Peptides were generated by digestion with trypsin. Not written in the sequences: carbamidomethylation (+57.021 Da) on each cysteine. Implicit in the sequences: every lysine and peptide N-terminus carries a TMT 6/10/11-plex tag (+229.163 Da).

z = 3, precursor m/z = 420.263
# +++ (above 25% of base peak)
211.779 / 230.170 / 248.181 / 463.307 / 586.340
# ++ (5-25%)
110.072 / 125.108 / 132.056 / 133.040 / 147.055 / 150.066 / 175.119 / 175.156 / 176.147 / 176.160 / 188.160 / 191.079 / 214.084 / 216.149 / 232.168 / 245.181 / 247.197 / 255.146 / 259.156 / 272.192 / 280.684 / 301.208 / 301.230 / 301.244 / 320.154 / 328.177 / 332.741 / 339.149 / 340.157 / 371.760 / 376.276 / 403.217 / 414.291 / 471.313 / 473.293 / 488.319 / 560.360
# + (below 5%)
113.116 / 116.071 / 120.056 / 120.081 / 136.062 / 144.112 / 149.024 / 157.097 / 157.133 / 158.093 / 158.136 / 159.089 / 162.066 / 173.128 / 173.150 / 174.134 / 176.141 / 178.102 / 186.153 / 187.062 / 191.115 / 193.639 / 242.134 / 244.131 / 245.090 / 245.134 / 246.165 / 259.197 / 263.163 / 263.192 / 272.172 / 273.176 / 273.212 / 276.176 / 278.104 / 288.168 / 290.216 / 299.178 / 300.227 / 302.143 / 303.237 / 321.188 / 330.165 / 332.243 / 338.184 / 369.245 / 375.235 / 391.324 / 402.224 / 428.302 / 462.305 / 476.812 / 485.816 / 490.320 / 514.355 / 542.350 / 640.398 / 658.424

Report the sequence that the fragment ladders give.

The precursor m/z of 420.263 at charge 3+ translates to a neutral mass of 1257.767 Da.

From a start of water plus a proton (19.018), the y ions read from the C-terminal end:
y1 376.276: +357.258 = K(+229.16)
y2 463.307: +87.031 = S
y3 560.360: +97.053 = P
Beyond the last y ion, up to the whole peptide (MH+): 698.41 = an unread stretch

b series | from N-terminus | start H+ (1.007):
b1 301.208: +300.201 = A with the terminal +229.16
b2 414.291: +113.083 = L/I
b3 471.313: +57.022 = G
b4 586.340: +115.027 = D

Given the precursor mass, the b ion at 586.340 and the y ion at 560.360 break bonds that are 113.08 apart: L/I

The peptide in the match is AIGDLPSK, at 1257.770 Da by calculation. The masses do not tell L from I, so that choice is not read from the ladders.

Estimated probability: 0.99
Assigned peaks:
cleaved tag: 230.170
y3-17(2+): 272.172
a1: 273.212
y3(2+): 280.684
b1: 301.208
y1: 376.276
b2: 414.291
y2: 463.307
b3: 471.313
y3-18: 542.350
y3: 560.360
b4: 586.340